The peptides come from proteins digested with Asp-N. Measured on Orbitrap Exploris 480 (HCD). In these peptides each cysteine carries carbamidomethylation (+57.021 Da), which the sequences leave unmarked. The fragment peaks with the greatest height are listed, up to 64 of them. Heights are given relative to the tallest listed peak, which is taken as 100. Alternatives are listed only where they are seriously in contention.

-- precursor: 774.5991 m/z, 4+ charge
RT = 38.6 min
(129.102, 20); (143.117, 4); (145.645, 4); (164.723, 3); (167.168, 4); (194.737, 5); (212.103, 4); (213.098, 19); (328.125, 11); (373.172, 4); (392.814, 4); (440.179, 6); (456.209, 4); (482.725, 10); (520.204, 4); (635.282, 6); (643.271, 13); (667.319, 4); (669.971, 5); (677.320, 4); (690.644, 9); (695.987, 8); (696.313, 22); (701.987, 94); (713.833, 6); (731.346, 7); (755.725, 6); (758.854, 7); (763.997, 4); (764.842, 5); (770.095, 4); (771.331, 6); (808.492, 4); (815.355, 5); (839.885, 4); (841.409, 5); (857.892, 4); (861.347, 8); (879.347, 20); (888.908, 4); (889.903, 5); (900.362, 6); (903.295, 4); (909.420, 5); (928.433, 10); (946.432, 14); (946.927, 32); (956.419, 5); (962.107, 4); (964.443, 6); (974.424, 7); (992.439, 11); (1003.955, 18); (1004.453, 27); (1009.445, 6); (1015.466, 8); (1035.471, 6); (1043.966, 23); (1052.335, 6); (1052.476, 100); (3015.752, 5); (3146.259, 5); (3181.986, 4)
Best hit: DEKM[Oxidation]QSSGIPNGGHIRQESQEQSEVDHG (0.90)
Modified residues: oxidation on M4
Theoretical neutral mass: 3094.3646 Da
Precursor error: +0.9 ppm
Explained intensity: 67%
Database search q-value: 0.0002
Order not shown by the fragments: D1-K3, Q5-G8, H14-I15, R16-Q20, S23-V25, H27-G28
Peak identities: 213.098 = y2; 328.125 = y3; 643.271 = y6; 771.331 = y7; 900.362 = y8; 764.842 = y13^2; 889.903 = y15^2; 946.927 = y17^2; 1003.955 = y18^2; 1052.476 = y19^2; 701.987 = y19^3; 373.172 = b3; 520.204 = b4; 879.347 = b8; 440.179 = b8^2; 992.439 = b9; 909.420 = y16-18^2; 1043.966 = y19-17^2; 456.209 = b4-64; 815.355 = b8-64; 861.347 = b8-18; 928.433 = b9-64; 974.424 = b9-18; 964.443 = a9; 770.095 = precursor-18^4; 212.103 = int PN; 1004.453 = y18^2 isotope